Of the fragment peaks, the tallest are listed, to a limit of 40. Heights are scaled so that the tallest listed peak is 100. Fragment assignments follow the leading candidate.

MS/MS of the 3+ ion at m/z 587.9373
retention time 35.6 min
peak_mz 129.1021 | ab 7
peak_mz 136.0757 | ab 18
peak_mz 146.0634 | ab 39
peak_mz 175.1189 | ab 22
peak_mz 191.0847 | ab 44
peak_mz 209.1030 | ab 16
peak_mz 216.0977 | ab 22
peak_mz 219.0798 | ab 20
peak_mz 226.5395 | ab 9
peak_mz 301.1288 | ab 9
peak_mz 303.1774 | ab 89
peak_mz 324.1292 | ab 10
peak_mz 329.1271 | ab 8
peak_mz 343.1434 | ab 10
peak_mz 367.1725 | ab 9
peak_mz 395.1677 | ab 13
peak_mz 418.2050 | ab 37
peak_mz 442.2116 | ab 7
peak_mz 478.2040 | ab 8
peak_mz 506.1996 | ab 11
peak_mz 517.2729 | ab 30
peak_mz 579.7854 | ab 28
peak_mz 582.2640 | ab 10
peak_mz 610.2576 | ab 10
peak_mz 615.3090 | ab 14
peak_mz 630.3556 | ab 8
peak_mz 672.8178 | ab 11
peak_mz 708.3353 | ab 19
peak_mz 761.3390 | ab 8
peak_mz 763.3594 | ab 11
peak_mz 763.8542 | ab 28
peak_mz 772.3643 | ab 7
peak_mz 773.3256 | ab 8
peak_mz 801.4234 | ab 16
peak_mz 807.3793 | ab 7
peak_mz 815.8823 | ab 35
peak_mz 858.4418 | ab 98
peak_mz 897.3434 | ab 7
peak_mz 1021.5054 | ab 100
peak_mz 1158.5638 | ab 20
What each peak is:
m/z 136.0757: imm. Y
m/z 175.1189: y1
m/z 191.0847: a2
m/z 209.1030: AH internal
m/z 216.0977: SQ internal
m/z 219.0798: b2
m/z 301.1288: HY internal
m/z 303.1774: y3
m/z 324.1292: DAH internal
m/z 329.1271: b3-H2O
m/z 395.1677: ADAH internal
m/z 418.2050: y4
m/z 517.2729: y5
m/z 579.7854: y11^2
m/z 582.2640: prec-NH3^3
m/z 615.3090: y12^2
m/z 630.3556: y6
m/z 672.8178: y13^2
m/z 708.3353: y14^2
m/z 763.3594: y15-H2O^2
m/z 763.8542: y15-NH3^2
m/z 772.3643: y15^2
m/z 801.4234: y8
m/z 815.8823: y16^2
m/z 858.4418: y9
m/z 1021.5054: y10
m/z 1158.5638: y11
Ranked matches:
- MSQADAHYGGNLVDGAR: almost certain
PTMs: none | Calculated monoisotopic mass: 1760.7900 Da | Precursor error: +0.0 ppm | Explained intensity: 84% | From protein: Acyl-CoA hydrolase (Ferpe_0538, H9UAY3) | Protein positions: 18-34 | Residues whose order the peaks leave open: G10-N11, G15-A16

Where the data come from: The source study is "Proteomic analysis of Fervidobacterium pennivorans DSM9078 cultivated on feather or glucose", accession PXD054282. Material from Fervidobacterium pennivorans DSM 9078 was analysed. Recorded for this sample: strain: DSM 9078; genome: CP003260. Digest: trypsin. The spectra were recorded on Orbitrap Exploris 480.